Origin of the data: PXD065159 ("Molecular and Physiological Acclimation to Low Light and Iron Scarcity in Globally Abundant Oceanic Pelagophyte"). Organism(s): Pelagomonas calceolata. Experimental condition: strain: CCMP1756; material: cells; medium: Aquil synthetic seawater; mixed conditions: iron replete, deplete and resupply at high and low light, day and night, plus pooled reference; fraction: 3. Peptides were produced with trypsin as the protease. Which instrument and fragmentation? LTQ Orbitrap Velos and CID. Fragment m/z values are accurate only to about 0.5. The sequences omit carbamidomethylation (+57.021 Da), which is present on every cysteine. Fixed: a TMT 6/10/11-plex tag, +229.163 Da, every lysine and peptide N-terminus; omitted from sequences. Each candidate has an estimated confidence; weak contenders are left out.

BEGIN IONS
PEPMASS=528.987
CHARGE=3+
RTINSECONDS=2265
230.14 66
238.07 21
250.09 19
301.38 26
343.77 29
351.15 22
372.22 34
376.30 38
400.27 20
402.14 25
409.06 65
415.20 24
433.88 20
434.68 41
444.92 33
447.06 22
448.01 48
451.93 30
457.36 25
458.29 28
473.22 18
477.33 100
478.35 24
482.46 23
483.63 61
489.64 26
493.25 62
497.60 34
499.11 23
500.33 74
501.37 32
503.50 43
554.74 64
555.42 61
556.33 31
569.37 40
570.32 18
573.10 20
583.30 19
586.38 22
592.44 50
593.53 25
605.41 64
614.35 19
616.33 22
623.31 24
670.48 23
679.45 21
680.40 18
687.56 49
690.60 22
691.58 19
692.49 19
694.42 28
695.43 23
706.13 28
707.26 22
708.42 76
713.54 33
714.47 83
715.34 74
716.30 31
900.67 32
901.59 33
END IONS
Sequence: LRSPPNVDTK (99%)
Elemental formula: C64[13C]8H123N17[15N]2O20
Matched intensity: 26%
Protein match: Sugar phosphate transporter domain-containing protein (PCAL00307_LOCUS3349, A0A7S3ZMF2)
Residues: 124-133
Species: Pelagomonas calceolata
Precursor neutral mass: 1583.939 Da
Stretches of unproven order: R2-S3, P5-N6
Annotated peaks: {"y2": 477.33, "y7^2+": 500.33, "b9^2+": 605.41, "b8^2+": 554.74, "y3": 592.44, "b6^2+": 448.01, "y1": 376.30, "b7^2+": 497.60, "y6^2+": 451.93, "y3 isotope": 593.53, "y9^3+": 415.20, "y2 isotope": 478.35, "b3": 586.38}